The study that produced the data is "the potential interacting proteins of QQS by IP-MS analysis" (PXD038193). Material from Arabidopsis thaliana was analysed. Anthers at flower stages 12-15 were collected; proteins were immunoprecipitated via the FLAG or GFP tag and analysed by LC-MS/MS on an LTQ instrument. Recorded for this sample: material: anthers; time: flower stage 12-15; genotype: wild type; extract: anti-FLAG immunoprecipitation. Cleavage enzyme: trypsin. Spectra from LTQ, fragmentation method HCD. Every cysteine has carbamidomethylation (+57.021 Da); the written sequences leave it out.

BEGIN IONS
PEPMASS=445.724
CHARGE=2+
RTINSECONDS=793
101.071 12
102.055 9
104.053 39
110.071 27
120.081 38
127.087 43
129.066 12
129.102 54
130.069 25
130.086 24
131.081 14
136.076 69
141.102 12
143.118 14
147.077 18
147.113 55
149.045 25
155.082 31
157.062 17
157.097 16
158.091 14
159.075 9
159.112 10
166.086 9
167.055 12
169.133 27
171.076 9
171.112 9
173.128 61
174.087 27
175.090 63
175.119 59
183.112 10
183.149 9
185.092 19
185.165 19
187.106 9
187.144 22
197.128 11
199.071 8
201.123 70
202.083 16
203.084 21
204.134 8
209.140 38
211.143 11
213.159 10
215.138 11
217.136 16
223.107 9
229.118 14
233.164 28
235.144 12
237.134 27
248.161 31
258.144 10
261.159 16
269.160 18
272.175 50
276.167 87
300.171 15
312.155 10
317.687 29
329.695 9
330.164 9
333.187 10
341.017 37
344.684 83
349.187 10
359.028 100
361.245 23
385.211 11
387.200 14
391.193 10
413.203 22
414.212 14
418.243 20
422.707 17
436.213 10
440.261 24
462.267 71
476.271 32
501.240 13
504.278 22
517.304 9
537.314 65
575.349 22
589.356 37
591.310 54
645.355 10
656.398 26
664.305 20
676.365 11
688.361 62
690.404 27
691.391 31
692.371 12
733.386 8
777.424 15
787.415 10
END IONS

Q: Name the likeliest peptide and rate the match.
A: MAPSLDTR (confidence 99%)

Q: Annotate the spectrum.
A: 104.053 imm(M); 158.091 y1-NH3; 175.090 a2; 175.119 y1; 203.084 b2; 276.167 y2; 312.155 internal-LDT-H2O; 330.164 internal-LDT; 344.684 y6 2+; 391.193 y3; 413.203 internal-PSLD; 504.278 y4; 591.310 y5; 688.361 y6

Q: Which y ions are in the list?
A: y1, y2, y3, y4, y5 and y6.

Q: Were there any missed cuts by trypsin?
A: There are none.

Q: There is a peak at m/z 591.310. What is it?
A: m/z 591.310, ion y5, the last 5 residues (SLDTR), charge 1+.

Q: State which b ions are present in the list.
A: b2.